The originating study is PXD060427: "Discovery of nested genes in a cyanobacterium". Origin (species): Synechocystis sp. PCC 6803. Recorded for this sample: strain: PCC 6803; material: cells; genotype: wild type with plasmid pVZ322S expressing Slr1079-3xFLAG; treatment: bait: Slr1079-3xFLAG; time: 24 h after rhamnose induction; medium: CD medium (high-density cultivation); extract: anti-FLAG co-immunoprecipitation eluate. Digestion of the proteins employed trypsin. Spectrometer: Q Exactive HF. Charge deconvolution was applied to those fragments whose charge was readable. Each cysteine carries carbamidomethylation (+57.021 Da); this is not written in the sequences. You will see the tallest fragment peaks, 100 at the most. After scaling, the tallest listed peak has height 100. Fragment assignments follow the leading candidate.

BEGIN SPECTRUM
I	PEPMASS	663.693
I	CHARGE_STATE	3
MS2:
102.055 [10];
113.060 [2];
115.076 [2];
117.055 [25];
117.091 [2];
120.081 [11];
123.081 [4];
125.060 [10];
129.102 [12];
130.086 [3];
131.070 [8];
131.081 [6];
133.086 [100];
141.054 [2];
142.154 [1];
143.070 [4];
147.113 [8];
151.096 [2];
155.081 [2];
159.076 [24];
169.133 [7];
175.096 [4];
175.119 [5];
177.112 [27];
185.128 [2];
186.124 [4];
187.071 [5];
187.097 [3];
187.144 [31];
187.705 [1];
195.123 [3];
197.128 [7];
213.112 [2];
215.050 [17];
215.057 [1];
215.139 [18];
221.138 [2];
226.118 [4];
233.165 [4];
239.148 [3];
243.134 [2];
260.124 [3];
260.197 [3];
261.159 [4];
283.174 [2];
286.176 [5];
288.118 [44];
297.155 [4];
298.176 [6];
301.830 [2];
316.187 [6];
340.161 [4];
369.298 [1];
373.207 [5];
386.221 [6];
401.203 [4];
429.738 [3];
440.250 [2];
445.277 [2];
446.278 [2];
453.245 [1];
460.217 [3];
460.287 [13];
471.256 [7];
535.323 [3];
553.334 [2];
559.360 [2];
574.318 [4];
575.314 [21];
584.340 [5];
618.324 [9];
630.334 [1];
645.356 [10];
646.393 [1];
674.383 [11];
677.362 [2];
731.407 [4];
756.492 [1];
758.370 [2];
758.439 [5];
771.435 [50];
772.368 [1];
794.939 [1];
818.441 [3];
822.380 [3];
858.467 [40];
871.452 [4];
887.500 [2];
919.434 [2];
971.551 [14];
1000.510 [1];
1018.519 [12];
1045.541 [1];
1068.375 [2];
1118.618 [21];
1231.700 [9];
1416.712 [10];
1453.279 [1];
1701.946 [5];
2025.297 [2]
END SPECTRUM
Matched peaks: 175.119 is y1 +R, 460.287 is y4 +SVV, 575.314 is y5 +D, 674.383 is y6 +V, 771.435 is y7 +P, 386.221 is y7^2, 858.467 is y8 +S, 429.738 is y8^2, 971.551 is y9 +I, 1118.618 is y10 +F, 1231.700 is y11 +I, 794.939 is y15^2, 1701.946 is y16 +I, 159.076 is b2 +TG, 288.118 is b3 +E, 401.203 is b4 +I, 758.370 is b8, 871.452 is b9 +I, 1018.519 is b10 +F, 1000.510 is b10-H2O, 131.081 is a2, 260.124 is a3, 373.207 is a4, 286.176 is int SVV, 298.176 is int ISP, 446.278 is int GKIF, 102.055 is immonium E, 120.081 is immonium F
Match: TGEIGDGKIFISPVDSVVR
Assignment confidence: 99%
Cleavages seen: 12 of 18
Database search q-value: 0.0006
Protein match: Nitrogen regulatory protein P-II (glnB, Q55247)
Location: 83-101
Organism: Synechocystis sp.
Neutral mass: 1988.057 Da
Residues the ladder does not order: T1-G2, G5-K8, S16-V18